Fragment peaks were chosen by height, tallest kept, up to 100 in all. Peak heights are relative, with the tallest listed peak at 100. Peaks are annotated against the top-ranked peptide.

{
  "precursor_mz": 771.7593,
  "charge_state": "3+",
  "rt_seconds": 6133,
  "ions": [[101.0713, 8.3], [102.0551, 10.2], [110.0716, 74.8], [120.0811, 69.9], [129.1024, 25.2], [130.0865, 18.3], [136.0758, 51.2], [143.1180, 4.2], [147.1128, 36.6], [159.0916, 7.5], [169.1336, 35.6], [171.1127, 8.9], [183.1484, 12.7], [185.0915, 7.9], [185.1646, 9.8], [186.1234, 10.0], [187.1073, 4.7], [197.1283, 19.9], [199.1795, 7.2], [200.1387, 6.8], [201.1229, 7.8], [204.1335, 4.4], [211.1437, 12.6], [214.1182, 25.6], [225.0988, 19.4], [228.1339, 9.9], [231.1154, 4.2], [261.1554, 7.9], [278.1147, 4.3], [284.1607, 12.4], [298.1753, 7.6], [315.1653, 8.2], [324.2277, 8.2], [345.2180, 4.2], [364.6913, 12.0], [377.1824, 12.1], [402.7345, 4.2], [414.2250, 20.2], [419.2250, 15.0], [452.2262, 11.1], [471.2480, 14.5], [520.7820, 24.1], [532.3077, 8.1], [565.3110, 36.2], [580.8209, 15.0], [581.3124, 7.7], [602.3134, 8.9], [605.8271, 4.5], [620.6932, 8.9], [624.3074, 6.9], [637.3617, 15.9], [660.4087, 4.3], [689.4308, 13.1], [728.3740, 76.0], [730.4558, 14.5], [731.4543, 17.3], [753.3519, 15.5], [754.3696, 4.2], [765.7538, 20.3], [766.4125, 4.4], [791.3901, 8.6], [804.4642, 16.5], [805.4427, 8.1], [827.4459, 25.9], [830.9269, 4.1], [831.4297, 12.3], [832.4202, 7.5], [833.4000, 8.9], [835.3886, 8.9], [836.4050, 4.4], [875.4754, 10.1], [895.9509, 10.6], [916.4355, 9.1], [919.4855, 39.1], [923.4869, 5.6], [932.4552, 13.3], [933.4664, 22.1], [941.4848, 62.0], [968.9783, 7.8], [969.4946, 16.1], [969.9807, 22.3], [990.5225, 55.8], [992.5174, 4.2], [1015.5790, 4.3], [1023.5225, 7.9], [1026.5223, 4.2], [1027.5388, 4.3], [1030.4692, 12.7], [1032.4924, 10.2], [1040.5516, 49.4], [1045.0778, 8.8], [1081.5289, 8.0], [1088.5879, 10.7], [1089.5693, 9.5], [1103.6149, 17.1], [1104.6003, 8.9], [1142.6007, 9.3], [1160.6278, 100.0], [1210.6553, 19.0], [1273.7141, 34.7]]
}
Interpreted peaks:
m/z 147.11: y1+ +K
m/z 689.43: y6+
m/z 345.22: y6++
m/z 804.46: y7+ +D
m/z 402.73: y7++
m/z 919.49: y8+ +D
m/z 990.52: y9+ +A
m/z 1103.61: y10+ +L
m/z 1160.63: y11+ +G
m/z 580.82: y11++
m/z 1273.71: y12+ +I
m/z 637.36: y12++
m/z 1045.08: y19++
m/z 225.10: b2+ +HS
m/z 452.23: b4+ +NL
m/z 565.31: b5+ +L
m/z 728.37: b6+ +Y
m/z 364.69: b6++
m/z 827.45: b7+ +V
m/z 414.23: b7++
m/z 941.48: b8+ +N
m/z 471.25: b8++
m/z 1040.55: b9+ +V
m/z 520.78: b9++
m/z 1210.66: b11+ +IG
m/z 605.83: b11++
m/z 1027.54: b19++
m/z 129.10: y1-H2O+
m/z 130.09: y1-NH3+
m/z 923.49: b8-H2O+
m/z 1023.52: b9-NH3+
m/z 765.75: p-H2O+++
m/z 143.12: internal IG-CO
m/z 171.11: internal IG
m/z 186.12: internal VN-CO
m/z 187.11: internal SV
m/z 200.14: internal NL-CO
m/z 201.12: internal SL
m/z 214.12: internal VN
m/z 228.13: internal NL
m/z 315.17: internal SNL
m/z 377.18: internal YVN
m/z 110.07: immonium H
m/z 136.08: immonium Y
Shortlist:
1. HSNLLYVNVIGLADDSVRSLK | firm
PTMs: none; Chemical formula: C102H169N29O32; Calculated monoisotopic mass: 2312.2488 Da; Error: +3.1 ppm; Cleavages seen: 15 of 20; Protein's organism: Mus musculus
Apparently also in the isolation window: THNSALEYNIFEGMECRGSPLVVISQGK, 4+, precursor 770.63. Ions: y2+ 204.13, y4+ 419.23, y5+ 532.31, b6+ 624.31, b7+ 753.35

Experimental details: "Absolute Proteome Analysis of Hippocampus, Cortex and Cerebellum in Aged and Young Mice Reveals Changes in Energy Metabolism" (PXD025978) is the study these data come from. In terms of species, the sample is from Mus musculus. Protease: trypsin. Instrument: Q Exactive HF, HCD.